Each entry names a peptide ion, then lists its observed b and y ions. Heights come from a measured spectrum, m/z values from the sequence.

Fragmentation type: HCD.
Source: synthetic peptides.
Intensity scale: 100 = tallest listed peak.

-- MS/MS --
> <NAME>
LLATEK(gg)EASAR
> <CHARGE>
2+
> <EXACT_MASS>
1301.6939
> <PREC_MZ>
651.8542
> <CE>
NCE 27
| m/e | INTENSITY | Ion |
| --- | --- | --- |
| 175.119 | 6 | y1 |
| 227.175 | 51 | b2 |
| 246.156 | 6 | y2 |
| 298.213 | 16 | b3 |
| 333.188 | 15 | y3 |
| 388.206 | 3 | y6^2+ |
| 399.260 | 5 | b4 |
| 404.225 | 15 | y4 |
| 452.728 | 6 | y7^2+ |
| 503.252 | 28 | y8^2+ |
| 533.268 | 27 | y5 |
| 538.770 | 81 | y9^2+ |
| 595.312 | 42 | y10^2+ |
| 770.441 | 6 | b6 |
| 775.406 | 37 | y6 |
| 899.483 | 3 | b7 |
| 904.448 | 36 | y7 |
| 970.520 | 5 | b8 |
| 1005.496 | 64 | y8 |
| 1057.552 | 3 | b9 |
| 1076.533 | 100 | y9 |
| 1128.589 | 3 | b10 |
| 1189.617 | 4 | y10 |

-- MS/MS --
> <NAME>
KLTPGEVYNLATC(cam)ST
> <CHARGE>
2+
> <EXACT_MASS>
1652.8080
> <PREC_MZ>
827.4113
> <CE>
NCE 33
| m/e | INTENSITY | Ion |
| --- | --- | --- |
| 120.066 | 19 | y1 |
| 207.098 | 41 | y2 |
| 242.186 | 28 | b2 |
| 343.234 | 100 | b3 |
| 363.213 | 3 | b7^2+ |
| 367.128 | 79 | y3 |
| 444.745 | 5 | b8^2+ |
| 468.176 | 28 | y4 |
| 497.308 | 3 | b5 |
| 501.766 | 31 | b9^2+ |
| 539.213 | 5 | y5 |
| 558.308 | 45 | b10^2+ |
| 593.827 | 14 | b11^2+ |
| 626.351 | 25 | b6 |
| 644.351 | 14 | b12^2+ |
| 652.297 | 4 | y6 |
| 725.419 | 44 | b7 |
| 888.483 | 27 | b8 |
| 1002.525 | 70 | b9 |
| 1115.609 | 35 | b10 |
| 1186.647 | 34 | b11 |
| 1287.694 | 12 | b12 |

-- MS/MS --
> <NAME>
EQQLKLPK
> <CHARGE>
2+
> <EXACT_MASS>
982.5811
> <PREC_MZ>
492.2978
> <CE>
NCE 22
| m/e | INTENSITY | Ion |
| --- | --- | --- |
| 147.113 | 20 | y1 |
| 244.166 | 100 | y2 |
| 258.108 | 40 | b2 |
| 357.250 | 60 | y3 |
| 427.777 | 40 | y7^2+ |
| 485.345 | 40 | y4 |
| 598.429 | 40 | y5 |
| 726.487 | 80 | y6 |
| 740.430 | 60 | b6 |

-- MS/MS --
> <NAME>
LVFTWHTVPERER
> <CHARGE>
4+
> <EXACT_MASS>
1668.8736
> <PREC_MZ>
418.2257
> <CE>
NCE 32
| m/e | INTENSITY | Ion |
| --- | --- | --- |
| 175.119 | 16 | y1 |
| 213.160 | 10 | b2 |
| 230.635 | 5 | y3^2+ |
| 304.162 | 3 | y2 |
| 341.849 | 24 | y8^3+ |
| 343.683 | 16 | y5^2+ |
| 393.217 | 10 | y6^2+ |
| 403.876 | 13 | y9^3+ |
| 437.558 | 11 | y10^3+ |
| 443.741 | 54 | y7^2+ |
| 460.263 | 4 | y3 |
| 486.581 | 18 | y11^3+ |
| 512.270 | 100 | y8^2+ |
| 605.310 | 66 | y9^2+ |
| 605.816 | 44 | b10^2+ |
| 655.834 | 57 | y10^2+ |
| 686.358 | 20 | y5 |
| 729.368 | 16 | y11^2+ |
| 785.426 | 6 | y6 |
| 886.474 | 9 | y7 |

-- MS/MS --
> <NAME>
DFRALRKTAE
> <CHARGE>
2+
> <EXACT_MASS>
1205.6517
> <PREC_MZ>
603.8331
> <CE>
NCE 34
| m/e | INTENSITY | Ion |
| --- | --- | --- |
| 148.060 | 8 | y1 |
| 219.098 | 2 | y2 |
| 419.204 | 2 | b3 |
| 444.264 | 1 | b7^2+ |
| 448.240 | 2 | y4 |
| 472.785 | 4 | y8^2+ |
| 530.307 | 2 | b9^2+ |
| 546.320 | 95 | y9^2+ |
| 603.325 | 4 | b5 |
| 604.341 | 100 | y5 |
| 717.425 | 2 | y6 |
| 788.462 | 3 | y7 |

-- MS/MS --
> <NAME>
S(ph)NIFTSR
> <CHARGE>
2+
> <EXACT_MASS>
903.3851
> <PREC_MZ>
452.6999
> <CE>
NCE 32
| m/e | INTENSITY | Ion |
| --- | --- | --- |
| 175.119 | 9 | y1 |
| 262.151 | 6 | y2 |
| 282.049 | 3 | b2 |
| 363.199 | 42 | y3 |
| 395.133 | 2 | b3 |
| 510.267 | 100 | y4 |
| 623.351 | 17 | y5 |
| 737.394 | 4 | y6 |

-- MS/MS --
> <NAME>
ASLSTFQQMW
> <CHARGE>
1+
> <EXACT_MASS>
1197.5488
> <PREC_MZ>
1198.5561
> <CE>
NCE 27
| m/e | INTENSITY | Ion |
| --- | --- | --- |
| 159.076 | 2 | b2 |
| 205.097 | 27 | y1 |
| 272.160 | 5 | b3 |
| 336.138 | 26 | y2 |
| 359.193 | 12 | b4 |
| 460.240 | 16 | b5 |
| 464.196 | 39 | y3 |
| 592.255 | 62 | y4 |
| 607.309 | 31 | b6 |
| 735.367 | 58 | b7 |
| 739.323 | 20 | y5 |
| 840.371 | 9 | y6 |
| 863.426 | 100 | b8 |
| 927.403 | 6 | y7 |
| 994.466 | 72 | b9 |
| 1040.487 | 5 | y8 |

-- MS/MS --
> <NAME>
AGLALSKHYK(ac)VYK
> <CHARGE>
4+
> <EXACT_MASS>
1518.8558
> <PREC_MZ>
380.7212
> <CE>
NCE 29
| m/e | INTENSITY | Ion |
| --- | --- | --- |
| 129.066 | 9 | b2 |
| 147.113 | 26 | y1 |
| 242.150 | 18 | b3 |
| 310.176 | 32 | y2 |
| 313.187 | 2 | b4 |
| 403.233 | 2 | y9^3+ |
| 409.245 | 11 | y3 |
| 426.912 | 11 | y10^3+ |
| 440.240 | 24 | y6^2+ |
| 464.606 | 3 | y11^3+ |
| 483.614 | 3 | y12^3+ |
| 504.287 | 10 | y7^2+ |
| 547.803 | 51 | y8^2+ |
| 579.350 | 16 | y4 |
| 604.345 | 49 | y9^2+ |
| 639.864 | 100 | y10^2+ |
| 742.413 | 29 | y5 |
| 778.457 | 2 | b8 |
| 879.472 | 44 | y6 |
| 1007.567 | 6 | y7 |
| 1094.599 | 14 | y8 |